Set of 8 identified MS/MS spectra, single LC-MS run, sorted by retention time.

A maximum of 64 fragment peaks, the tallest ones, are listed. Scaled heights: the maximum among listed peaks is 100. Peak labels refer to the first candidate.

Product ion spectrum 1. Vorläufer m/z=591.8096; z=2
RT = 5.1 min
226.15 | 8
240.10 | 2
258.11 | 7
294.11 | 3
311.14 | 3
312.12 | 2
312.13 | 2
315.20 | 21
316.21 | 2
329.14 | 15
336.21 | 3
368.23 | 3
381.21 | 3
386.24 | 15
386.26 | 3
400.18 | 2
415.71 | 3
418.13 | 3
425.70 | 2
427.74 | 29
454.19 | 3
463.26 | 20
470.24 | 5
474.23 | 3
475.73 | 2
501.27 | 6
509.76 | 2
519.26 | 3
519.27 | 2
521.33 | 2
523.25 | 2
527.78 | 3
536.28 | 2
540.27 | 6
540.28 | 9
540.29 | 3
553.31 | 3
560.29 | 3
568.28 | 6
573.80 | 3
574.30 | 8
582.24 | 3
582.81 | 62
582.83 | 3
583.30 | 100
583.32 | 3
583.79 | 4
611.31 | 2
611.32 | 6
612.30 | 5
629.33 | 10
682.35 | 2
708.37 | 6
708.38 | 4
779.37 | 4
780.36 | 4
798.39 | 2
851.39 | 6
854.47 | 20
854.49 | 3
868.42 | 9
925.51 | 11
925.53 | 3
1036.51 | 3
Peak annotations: internal PK (226.15), b2+ (258.11), b3-H2O+ (311.14), b3-NH3+ (312.12), y3+ (315.20), b3+ (329.14), y4+ (386.24), b8-H2O++ (425.70), y8++ (427.74), y9++ (463.26), b9-H2O++ (474.23), y5+ (501.27), y10-NH3++ (519.27), y10++ (527.78), b5-H2O+ (536.28), internal PKQDA (540.28), precursor-H2O++ (582.81), precursor-NH3++ (583.30), y6-H2O+ (611.32), y6-NH3+ (612.30), y6+ (629.33), b6+ (682.35), b7-H2O+ (779.37), b7-NH3+ (780.36), b8-NH3+ (851.39), y8+ (854.47), b8+ (868.42), y9+ (925.51), b10+ (1036.51)
Possible sequences:
  QEAPKQDAPAK (99%)

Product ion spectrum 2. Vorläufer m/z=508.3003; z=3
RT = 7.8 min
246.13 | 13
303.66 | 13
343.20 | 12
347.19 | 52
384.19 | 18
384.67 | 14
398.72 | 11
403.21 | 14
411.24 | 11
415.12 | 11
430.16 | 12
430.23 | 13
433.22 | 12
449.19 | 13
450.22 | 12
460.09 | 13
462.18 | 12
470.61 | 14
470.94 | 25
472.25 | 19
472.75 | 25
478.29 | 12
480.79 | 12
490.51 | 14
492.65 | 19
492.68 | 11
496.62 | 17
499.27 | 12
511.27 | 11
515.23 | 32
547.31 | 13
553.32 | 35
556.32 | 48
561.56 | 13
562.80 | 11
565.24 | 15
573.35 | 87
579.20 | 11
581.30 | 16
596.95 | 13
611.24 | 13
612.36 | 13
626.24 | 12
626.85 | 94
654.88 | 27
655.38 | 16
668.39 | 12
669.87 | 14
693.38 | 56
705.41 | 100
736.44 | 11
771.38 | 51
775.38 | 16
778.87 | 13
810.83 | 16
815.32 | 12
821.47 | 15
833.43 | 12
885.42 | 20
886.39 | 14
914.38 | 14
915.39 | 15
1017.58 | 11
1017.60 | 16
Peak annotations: y4+ (343.20), y7++ (347.19), y8++ (411.24), y13+++ (470.61), y6+ (556.32), y11++ (573.35), y12++ (654.88), y7+ (693.38), y13++ (705.41), y8+ (821.47), y10+ (1017.60)
Possible sequences:
  ITYKPVKHGRPGIG (99%)

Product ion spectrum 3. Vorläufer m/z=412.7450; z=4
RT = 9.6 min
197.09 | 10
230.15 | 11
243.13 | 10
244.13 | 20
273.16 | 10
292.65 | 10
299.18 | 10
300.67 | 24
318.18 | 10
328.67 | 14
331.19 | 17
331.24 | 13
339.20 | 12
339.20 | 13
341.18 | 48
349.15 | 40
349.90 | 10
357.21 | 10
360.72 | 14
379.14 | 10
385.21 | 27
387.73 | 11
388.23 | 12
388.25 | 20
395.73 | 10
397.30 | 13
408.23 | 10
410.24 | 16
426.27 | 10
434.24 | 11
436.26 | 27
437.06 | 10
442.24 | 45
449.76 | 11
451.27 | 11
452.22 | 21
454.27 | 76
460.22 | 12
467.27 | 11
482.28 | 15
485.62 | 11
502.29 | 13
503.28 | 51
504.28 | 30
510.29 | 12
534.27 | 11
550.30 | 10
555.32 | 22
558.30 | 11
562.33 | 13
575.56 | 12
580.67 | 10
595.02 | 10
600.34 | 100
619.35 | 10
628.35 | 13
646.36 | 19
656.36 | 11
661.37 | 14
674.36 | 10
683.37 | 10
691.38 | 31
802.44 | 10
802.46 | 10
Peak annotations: b2+ (230.15), y2-NH3+ (243.13), y5++ (300.67), b5++ (318.18), internal PDK (341.18), internal YNA (349.15), internal DKL (357.21), y3+ (388.25), precursor-H2O++++ (408.23), b7++ (410.24), internal PDKL (454.27), y4+ (503.28), b4-NH3+ (504.28), y10-H2O++ (555.32), y5+ (600.34), y6-H2O+ (683.37), b7-NH3+ (802.44)
Possible sequences:
  KTKYNALKTPDKLQ (90%)

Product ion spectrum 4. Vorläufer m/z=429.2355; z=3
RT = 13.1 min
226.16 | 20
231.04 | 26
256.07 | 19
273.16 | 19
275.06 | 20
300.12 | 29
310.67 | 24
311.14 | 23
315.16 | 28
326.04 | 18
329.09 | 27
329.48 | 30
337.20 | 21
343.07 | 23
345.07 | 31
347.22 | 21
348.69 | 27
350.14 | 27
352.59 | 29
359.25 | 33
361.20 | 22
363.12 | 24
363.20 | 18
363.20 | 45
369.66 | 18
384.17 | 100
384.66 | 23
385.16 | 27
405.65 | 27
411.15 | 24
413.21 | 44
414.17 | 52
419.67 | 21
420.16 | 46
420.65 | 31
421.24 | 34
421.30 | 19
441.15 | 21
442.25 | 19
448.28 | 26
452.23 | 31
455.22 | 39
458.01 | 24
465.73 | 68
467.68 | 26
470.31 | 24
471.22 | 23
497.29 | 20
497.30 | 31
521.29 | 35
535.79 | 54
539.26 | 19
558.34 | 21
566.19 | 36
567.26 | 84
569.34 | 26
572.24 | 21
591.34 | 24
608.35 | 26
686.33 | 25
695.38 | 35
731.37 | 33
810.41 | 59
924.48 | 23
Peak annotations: y2-H2O+ (226.16), b3+ (363.20), y10++ (535.79), y6+ (608.35), y7+ (695.38), y8+ (810.41)
Possible sequences:
  SKFLDSGGHLPK (90%)

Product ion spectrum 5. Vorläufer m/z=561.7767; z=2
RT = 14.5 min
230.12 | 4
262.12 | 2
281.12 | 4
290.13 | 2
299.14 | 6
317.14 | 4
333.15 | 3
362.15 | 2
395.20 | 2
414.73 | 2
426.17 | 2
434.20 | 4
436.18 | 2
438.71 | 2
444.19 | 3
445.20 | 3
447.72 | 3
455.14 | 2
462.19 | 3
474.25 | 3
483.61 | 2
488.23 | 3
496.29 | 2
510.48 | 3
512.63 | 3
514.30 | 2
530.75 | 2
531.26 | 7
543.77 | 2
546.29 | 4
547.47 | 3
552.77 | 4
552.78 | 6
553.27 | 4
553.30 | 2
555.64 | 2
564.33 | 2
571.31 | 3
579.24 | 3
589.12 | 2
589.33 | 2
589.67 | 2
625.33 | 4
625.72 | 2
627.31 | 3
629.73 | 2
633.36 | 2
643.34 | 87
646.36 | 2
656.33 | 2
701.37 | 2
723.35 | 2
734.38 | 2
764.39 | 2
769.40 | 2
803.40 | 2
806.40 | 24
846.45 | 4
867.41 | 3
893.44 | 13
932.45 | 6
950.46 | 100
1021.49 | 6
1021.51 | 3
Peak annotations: b3+ (230.12), b4-H2O+ (299.14), b4+ (317.14), y6-NH3++ (395.20), b8-H2O++ (414.73), y7-NH3++ (438.71), b5-H2O+ (462.19), internal PRLE (496.29), y4+ (546.29), precursor-H2O++ (552.77), precursor-NH3++ (553.27), y5-H2O+ (625.33), y5+ (643.34), y6+ (806.40), b8+ (846.45), y7+ (893.44), y8-H2O+ (932.45), y8+ (950.46), y9+ (1021.49)
Possible sequences:
  TAGSYPRLEE (99%)

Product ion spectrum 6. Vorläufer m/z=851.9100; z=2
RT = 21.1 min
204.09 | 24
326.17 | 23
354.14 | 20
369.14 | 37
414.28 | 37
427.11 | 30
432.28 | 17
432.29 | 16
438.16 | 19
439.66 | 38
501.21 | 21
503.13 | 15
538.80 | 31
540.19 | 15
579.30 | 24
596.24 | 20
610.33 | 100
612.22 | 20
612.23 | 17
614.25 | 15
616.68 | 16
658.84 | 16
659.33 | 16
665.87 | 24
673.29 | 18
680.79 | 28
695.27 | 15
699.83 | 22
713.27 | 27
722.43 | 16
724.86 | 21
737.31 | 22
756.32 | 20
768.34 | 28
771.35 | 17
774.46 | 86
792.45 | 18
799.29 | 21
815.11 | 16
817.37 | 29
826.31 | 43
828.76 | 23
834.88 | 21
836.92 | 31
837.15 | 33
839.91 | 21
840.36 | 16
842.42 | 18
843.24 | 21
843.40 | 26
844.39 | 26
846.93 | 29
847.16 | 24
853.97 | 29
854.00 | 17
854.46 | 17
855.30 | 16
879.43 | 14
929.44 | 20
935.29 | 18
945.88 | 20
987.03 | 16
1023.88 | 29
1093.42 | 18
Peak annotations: b3+ (369.14), y4+ (432.28), y10++ (610.33), b5+ (612.23), y11-H2O++ (658.84), y11-NH3++ (659.33), b6-H2O+ (695.27), b6+ (713.27), y6+ (774.46), precursor-NH3++ (843.40)
Possible sequences:
  (pyro)-QEQDQTTDWRATLK (90%)

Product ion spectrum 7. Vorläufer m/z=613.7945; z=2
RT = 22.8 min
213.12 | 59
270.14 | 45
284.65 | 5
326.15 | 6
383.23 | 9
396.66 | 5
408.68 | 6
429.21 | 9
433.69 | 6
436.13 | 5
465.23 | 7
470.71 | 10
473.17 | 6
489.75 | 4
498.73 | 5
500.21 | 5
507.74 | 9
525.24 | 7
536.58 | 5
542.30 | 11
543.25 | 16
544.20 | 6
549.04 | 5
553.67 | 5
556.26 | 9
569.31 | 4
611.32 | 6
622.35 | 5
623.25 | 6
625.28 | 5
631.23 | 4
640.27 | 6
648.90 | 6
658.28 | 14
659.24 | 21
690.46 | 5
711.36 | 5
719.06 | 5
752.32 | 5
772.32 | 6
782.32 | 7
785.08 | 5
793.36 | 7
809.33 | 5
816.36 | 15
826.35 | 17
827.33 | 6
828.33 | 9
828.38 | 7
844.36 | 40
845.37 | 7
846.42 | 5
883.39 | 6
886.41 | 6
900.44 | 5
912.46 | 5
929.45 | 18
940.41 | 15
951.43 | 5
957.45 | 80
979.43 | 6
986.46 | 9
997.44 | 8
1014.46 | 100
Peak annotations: y2+ (213.12), y3+ (270.14), y4+ (383.23), b4+ (429.21), b8-NH3++ (470.71), internal DQND (473.17), b9-H2O++ (498.73), b9++ (507.74), b5-H2O+ (525.24), b5+ (543.25), b10++ (556.26), y5+ (569.31), b6-H2O+ (640.27), b6+ (658.28), a7+ (816.36), b7-H2O+ (826.35), b7-NH3+ (827.33), b7+ (844.36), a8+ (929.45), b8-NH3+ (940.41), b8+ (957.45), b9-NH3+ (997.44), b9+ (1014.46)
Possible sequences:
  GKDQNDWIGPP (99%)

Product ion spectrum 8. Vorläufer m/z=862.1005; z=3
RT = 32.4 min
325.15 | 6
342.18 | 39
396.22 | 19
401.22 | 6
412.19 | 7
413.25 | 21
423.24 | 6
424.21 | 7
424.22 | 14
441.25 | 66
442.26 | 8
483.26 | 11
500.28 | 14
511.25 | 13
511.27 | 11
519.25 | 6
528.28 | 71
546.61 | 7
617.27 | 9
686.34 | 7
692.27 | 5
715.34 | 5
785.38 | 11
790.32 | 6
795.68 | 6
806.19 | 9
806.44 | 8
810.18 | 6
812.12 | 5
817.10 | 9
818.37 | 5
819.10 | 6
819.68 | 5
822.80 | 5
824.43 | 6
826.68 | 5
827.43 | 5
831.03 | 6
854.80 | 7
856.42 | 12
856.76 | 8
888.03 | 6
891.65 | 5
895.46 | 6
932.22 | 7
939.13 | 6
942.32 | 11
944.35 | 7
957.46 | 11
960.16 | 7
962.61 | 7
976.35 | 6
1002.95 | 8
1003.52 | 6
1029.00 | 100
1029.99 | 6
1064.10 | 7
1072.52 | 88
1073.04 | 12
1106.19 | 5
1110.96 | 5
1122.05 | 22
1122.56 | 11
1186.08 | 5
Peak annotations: b4-NH3+ (325.15), b4+ (342.18), b5-H2O+ (423.24), b5-NH3+ (424.22), b5+ (441.25), a6+ (500.28), b6-NH3+ (511.25), b6+ (528.28), y4+ (617.27), precursor-NH3+++ (856.42), y7+ (957.46), y17++ (1029.00), y18++ (1072.52), y19++ (1122.05), y20++ (1186.08)
Possible sequences:
  GGVQVSPPNENVVVHNPSRPWWE (90%)

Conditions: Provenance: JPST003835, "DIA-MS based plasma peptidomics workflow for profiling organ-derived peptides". Species of origin: Mus musculus. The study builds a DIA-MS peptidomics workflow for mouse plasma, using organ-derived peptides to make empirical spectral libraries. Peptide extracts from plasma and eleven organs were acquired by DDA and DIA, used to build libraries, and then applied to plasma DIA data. Sample conditions: material: pancreas; extract: endogenous peptide extract. These are peptides measured without any protease digest. Mass spectrometer: timsTOF HT.